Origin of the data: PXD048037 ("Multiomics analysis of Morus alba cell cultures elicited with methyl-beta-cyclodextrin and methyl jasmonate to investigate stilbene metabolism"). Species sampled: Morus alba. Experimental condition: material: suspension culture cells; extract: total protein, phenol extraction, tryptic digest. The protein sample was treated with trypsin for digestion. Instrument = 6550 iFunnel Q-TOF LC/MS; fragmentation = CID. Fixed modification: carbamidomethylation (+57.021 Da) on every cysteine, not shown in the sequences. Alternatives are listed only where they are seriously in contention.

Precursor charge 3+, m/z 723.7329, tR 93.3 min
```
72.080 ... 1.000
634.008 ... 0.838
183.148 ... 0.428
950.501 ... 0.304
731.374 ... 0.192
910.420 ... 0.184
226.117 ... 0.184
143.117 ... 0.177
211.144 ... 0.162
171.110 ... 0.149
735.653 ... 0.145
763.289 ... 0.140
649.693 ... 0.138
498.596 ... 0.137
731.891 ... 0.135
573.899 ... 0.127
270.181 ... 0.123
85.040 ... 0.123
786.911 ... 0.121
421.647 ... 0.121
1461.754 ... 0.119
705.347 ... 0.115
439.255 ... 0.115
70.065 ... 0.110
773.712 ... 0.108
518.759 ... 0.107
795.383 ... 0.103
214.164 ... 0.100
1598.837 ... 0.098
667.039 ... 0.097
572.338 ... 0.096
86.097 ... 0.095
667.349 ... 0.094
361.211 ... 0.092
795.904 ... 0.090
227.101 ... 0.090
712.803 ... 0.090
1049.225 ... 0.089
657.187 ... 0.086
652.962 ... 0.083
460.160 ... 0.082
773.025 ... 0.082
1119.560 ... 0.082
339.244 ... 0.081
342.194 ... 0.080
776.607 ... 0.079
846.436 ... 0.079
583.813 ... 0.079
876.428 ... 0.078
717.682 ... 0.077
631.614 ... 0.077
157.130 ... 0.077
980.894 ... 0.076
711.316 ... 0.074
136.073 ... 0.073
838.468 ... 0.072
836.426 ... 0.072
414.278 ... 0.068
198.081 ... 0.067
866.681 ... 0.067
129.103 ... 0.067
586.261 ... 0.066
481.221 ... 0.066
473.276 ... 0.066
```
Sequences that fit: {"GLVPIVEPEILVDGPHDIEK": "85%", "something unlisted": "15%"}
Mods: none | Mass error: +1.8 ppm | Matched intensity: 35% | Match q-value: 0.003 | Protein match: Fructose-bisphosphate aldolase (L484_013807, W9R450) | Residues: 177-196 | Precursor neutral mass: 2168.177 Da | Stretches of unproven order: G1-L2, P4-V6, P8-V12, G14-K20
Ions assigned: y7 (795.383) | y8 (910.420) | y13 (1461.754) | y13++ (731.374) | y14++ (795.904) | y17++ (950.501) | b2 (171.110) | b3 (270.181) | y1-H2O (129.103) | y14-H2O++ (786.911) | y15-H2O++ (836.426) | a2 (143.117) | internal PIVE (439.255) | immonium P (70.065) | immonium V (72.080) | immonium L/I (86.097)